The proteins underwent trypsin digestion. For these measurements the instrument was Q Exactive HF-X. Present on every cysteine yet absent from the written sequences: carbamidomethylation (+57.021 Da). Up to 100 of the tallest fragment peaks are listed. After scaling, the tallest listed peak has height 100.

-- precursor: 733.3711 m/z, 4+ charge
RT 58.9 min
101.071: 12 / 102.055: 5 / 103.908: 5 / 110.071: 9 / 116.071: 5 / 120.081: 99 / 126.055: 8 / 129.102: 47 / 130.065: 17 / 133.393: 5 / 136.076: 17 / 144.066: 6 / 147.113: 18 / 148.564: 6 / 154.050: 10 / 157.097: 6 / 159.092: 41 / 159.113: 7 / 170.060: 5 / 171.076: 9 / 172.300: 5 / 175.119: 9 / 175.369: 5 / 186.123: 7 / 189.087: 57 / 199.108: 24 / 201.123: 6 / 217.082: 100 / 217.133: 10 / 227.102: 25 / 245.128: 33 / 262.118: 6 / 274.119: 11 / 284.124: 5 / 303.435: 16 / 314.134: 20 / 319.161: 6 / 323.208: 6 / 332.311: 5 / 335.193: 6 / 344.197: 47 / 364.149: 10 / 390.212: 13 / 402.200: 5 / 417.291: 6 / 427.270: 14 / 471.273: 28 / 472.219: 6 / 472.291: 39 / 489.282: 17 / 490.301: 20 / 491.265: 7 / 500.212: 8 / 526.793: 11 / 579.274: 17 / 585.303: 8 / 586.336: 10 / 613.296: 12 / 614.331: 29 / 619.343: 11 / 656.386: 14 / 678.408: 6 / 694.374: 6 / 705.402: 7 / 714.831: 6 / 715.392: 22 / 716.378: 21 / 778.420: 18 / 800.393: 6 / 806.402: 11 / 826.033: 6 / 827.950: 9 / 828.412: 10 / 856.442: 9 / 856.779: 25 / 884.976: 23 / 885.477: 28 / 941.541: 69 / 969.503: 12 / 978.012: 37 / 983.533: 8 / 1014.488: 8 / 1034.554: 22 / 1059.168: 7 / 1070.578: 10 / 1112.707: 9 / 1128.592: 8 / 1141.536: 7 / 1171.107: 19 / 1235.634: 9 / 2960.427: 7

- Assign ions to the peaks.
  147.113 (y1); 335.193 (y3); 619.343 (y6); 941.541 (y9); 471.273 (y9++); 1070.578 (y10); 656.386 (y12++); 778.420 (y14++); 827.950 (y15++); 884.976 (y16++); 978.012 (y17++); 1034.554 (y18++); 1171.107 (y20++); 1235.634 (y21++); 856.442 (y22+++); 217.082 (b2); 364.149 (b3); 828.412 (b21+++); 129.102 (y1-H2O); 116.071 (y2-NH3++); 159.092 (y3-H2O++); 526.793 (y10-H2O++); 969.503 (y17-NH3++); 189.087 (a2); 199.108 (internal PE-CO); 201.123 (internal IS); 217.133 (internal FP-CO); 227.102 (internal PE); 245.128 (internal FP); 274.119 (internal SW); 314.134 (internal PES); 323.208 (internal PPK); 500.212 (internal PESW); 613.296 (internal PESWL); 102.055 (immonium E); 120.081 (immonium F); 856.779 (y22+++ isotope); 885.477 (y16++ isotope)

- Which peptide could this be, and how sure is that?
  SEFPESWLWNVEDLKEPPKNGISTK
Confidence: confident, 99%

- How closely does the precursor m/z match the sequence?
  Calculated m/z 733.3697 implies an error of +1.9 ppm.

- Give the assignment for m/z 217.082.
  At m/z 217.082: b2, corresponding to the first 2 residues (SE), charge 1+.